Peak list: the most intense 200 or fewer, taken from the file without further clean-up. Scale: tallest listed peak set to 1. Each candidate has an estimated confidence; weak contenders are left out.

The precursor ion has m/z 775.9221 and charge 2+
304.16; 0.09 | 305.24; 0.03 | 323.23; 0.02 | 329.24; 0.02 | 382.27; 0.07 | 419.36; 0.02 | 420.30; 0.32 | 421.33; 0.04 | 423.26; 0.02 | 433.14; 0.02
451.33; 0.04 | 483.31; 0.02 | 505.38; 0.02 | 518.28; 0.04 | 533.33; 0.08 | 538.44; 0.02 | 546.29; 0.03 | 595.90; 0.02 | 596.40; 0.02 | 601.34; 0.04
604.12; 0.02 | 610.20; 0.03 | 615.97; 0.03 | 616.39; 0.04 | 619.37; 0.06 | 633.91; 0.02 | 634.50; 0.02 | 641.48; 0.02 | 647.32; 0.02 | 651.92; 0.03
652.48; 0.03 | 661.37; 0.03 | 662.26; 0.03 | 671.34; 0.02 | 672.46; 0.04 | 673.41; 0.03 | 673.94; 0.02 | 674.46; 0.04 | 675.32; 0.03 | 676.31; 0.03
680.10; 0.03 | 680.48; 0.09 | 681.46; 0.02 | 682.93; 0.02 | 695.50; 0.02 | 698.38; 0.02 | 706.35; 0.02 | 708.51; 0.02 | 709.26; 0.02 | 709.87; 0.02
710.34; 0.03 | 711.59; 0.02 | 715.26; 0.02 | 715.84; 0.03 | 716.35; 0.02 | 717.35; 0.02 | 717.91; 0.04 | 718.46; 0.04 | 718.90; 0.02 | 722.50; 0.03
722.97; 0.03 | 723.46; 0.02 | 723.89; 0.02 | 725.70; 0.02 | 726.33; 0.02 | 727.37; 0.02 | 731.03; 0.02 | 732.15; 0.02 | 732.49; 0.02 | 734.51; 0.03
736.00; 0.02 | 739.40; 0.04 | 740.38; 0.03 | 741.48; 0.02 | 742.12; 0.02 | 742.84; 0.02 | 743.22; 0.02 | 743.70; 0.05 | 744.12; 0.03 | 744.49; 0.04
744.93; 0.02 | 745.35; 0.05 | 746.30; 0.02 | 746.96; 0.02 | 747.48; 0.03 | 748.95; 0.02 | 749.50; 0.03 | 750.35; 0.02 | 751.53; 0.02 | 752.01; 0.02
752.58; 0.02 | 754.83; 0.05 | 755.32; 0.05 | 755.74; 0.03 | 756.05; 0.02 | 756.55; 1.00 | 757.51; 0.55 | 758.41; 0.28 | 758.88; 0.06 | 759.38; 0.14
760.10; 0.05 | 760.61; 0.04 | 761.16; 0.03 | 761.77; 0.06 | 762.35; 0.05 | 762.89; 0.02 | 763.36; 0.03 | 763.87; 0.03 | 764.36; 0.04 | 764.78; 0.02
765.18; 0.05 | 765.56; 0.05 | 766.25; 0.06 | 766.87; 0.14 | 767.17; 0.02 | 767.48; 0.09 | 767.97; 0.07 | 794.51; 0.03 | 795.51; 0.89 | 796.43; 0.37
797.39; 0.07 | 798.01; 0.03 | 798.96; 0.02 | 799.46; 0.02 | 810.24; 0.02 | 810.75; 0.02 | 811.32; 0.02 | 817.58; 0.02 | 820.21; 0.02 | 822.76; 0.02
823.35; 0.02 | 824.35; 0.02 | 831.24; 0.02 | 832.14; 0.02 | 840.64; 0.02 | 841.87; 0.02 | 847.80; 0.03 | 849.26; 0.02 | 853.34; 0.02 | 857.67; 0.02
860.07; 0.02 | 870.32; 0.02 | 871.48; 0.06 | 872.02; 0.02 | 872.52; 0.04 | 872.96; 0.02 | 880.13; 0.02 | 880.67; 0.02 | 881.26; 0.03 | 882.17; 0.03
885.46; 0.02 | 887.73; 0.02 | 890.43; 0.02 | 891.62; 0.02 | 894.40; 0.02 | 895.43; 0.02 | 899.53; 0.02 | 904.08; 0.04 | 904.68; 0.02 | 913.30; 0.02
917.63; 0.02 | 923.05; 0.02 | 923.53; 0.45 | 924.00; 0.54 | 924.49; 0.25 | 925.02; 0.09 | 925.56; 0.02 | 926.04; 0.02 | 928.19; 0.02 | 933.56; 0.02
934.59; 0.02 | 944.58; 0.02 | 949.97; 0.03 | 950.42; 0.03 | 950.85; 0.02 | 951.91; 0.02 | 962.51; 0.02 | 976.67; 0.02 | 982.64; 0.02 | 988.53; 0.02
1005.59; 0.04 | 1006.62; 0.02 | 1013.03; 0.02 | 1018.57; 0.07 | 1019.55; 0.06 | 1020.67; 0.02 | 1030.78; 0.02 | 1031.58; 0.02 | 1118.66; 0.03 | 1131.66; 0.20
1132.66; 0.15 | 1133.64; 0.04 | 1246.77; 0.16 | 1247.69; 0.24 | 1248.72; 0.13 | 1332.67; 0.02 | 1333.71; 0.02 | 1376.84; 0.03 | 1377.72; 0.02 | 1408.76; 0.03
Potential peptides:
#1 (itraq8)-DLFDPIIEER, 99%
Modified residues: an iTRAQ 8-plex tag on the N-terminus; Error: +0.1 ppm; Explained intensity: 42%; Cleavages seen: 8 of 9; Source protein: Creatine kinase B-type (Ckb, Q04447); Species: Mus musculus; Precursor neutral mass: 1549.830 Da
Peak assignments:
304.16: y2+
420.30: b1+
421.33: b1+ 13C
533.33: b2+
546.29: y4+
652.48: a3+
680.48: b3+
681.46: b3+ 13C
756.55: y6+
757.51: y6+ 13C
766.87: precursor-H2O++
795.51: b4+
796.43: b4+ 13C
871.48: y7+
1005.59: b6+
1006.62: b6+ 13C
1018.57: y8+
1118.66: b7+
1131.66: y9+
1132.66: y9+ 13C
1247.69: b8+
1248.72: b8+ 13C
1376.84: b9+
1377.72: b9+ 13C

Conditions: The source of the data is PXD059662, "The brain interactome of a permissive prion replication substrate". Organism of origin: Mus musculus. Sample details: material: brain; treatment: in vivo formaldehyde crosslinking (transcardiac perfusion); extract: anti-PrP immunoprecipitation eluate (HuM-D18 Fab), tryptic peptides. Enzymatic digestion was performed using trypsin. Acquisition details: instrument Orbitrap Fusion, fragmentation CID. Fragment m/z values are accurate only to about 0.5.